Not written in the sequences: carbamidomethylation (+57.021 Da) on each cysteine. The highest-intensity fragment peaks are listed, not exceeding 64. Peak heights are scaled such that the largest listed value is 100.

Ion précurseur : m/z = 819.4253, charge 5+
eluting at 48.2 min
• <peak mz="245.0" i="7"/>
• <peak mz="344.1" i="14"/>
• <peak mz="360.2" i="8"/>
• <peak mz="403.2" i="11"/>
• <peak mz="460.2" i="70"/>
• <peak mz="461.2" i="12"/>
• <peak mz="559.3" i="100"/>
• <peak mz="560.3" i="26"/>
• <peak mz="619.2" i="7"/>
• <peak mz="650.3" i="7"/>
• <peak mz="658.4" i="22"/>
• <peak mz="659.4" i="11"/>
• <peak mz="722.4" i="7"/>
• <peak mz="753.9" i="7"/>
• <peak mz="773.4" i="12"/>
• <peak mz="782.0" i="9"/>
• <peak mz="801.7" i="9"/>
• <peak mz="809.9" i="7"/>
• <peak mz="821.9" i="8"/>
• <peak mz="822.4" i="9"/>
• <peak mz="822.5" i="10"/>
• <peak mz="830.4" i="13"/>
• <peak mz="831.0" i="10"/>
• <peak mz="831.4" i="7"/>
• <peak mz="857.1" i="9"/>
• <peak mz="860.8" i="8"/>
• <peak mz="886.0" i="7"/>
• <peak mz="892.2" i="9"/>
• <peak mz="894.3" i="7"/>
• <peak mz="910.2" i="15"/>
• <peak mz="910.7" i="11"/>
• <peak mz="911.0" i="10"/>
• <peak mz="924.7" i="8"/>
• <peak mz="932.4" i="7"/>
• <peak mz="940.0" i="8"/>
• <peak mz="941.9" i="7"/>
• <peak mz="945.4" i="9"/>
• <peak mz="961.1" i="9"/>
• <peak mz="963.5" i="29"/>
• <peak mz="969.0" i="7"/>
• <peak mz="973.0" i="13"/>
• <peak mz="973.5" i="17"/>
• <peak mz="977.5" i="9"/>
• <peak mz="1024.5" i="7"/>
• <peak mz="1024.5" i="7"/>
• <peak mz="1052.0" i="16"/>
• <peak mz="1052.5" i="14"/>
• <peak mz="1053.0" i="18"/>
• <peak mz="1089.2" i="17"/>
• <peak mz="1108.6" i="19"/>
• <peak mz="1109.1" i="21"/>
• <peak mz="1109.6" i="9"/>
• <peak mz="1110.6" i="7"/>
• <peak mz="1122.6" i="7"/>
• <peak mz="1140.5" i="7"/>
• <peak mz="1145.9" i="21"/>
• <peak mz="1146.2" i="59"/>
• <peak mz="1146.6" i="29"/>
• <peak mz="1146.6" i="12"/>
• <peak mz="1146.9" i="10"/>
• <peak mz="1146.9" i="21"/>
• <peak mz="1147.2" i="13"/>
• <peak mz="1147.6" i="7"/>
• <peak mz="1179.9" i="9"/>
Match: DEVLPPSCRHRVAVEAGATGLWWKYVGLDGDVVGIDR (highly likely)
PTMs: only the fixed ones
Molecular formula: C182H282N52O54S
Calculated mass: 4092.0640 Da
Error: +6.4 ppm
Backbone bonds with an ion: 14 of 36
Protein match: Transketolase (A6YAZ6)
Neutral mass: 4092.090 Da
Residues whose order the peaks leave open: D1-E2, L4-A18, W23-L28, I35-R37
Matched peaks:
245.0 → b2
344.1 → b3
403.2 → y3
460.2 → y4
461.2 → y4 isotope
559.3 → y5
560.3 → y5 isotope
658.4 → y6
659.4 → y6 isotope
773.4 → y7
801.7 → b22+++
830.4 → y8
945.4 → y9
973.5 → b18++
1024.5 → y18++
1052.0 → b20++
1109.1 → b21++
1146.2 → b31+++

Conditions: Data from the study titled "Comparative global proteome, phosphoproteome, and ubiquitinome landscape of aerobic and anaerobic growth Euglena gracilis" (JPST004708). Source organism: Euglena gracilis. Experimental condition: strain: NIES-48; material: cells; treatment: aerobic; medium: nitrogen-free modified Cramer-Myers medium pH 3.5; extract: K-epsilon-GG ubiquitin remnant peptide enrichment; method: timsTOF HT, 60 min gradient, DDA. The protein sample was treated with trypsin for digestion. The fragment scans are low resolution (about ±0.5 m/z).